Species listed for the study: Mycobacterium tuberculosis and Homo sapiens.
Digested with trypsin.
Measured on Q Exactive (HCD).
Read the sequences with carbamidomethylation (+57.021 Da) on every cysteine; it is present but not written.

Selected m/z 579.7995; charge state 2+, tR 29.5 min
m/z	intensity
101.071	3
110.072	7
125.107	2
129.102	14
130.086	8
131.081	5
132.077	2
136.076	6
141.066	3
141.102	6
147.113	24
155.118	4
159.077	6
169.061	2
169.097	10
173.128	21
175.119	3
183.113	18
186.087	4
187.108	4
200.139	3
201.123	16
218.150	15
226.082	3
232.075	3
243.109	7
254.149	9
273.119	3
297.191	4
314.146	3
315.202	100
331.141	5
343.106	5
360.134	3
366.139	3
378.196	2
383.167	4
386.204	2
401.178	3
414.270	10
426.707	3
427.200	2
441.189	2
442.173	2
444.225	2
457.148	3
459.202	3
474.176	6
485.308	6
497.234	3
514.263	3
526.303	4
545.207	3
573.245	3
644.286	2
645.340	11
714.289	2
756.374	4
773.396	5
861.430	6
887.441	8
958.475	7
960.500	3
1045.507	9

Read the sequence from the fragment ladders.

The precursor's neutral mass is 1157.584 Da, given m/z 579.7995 and charge 2+.

y ions in order from the C-terminus, measured from water plus a proton (19.018):
y1 147.113: +128.095 = K
y2 218.150: +71.037 = A
y3 315.202: +97.052 = P
y4 414.270: +99.068 = V
y5 485.308: +71.038 = A
y6 645.340: +160.032 = C(+57.02)
y7 773.396: +128.056 = Q
y8 887.441: +114.045 = N
y9 958.475: +71.034 = A
y10 1045.507: +87.032 = S
The last y ion falls 113.08 short of MH+, which corresponds to L/I

The b series goes from the N-terminus, and its starting value is a proton (1.007):
b2 201.123: +200.116 = perhaps L/I + S, or T + V (order unknown)
b4 386.204: +185.081 = perhaps A + N, or G + Q (order unknown)
b5 514.263: +128.059 = Q

The match is the peptide LSANQCAVPAK. Its calculated mass is 1157.586 Da. Caveat: nothing in these steps tells L from I.

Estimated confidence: 99%
Assigned peaks: Q immonium 101.071 | y1-H2O 129.102 | y1-NH3 130.086 | int(SA-CO) 131.081 | int(SA-H2O) 141.066 | int(PA-CO) 141.102 | y1 147.113 | int(SA) 159.077 | int(PA) 169.097 | a2 173.128 | b2-H2O 183.113 | int(AN) 186.087 | y2-H2O 200.139 | b2 201.123 | y2 218.150 | int(CA) 232.075 | int(NQ) 243.109 | b3-H2O 254.149 | int(SAN) 273.119 | y3-H2O 297.191 | int(ANQ) 314.146 | y3 315.202 | int(CAV) 331.141 | int(QCA) 360.134 | b4 386.204 | int(SANQ) 401.178 | y4 414.270 | y8²⁺ 444.225 | int(QCAV) 459.202 | int(ANQC) 474.176 | y5 485.308 | b5-NH3 497.234 | b5 514.263 | y6 645.340 | y7-NH3 756.374 | y7 773.396 | y8 887.441 | y9 958.475 | y10 1045.507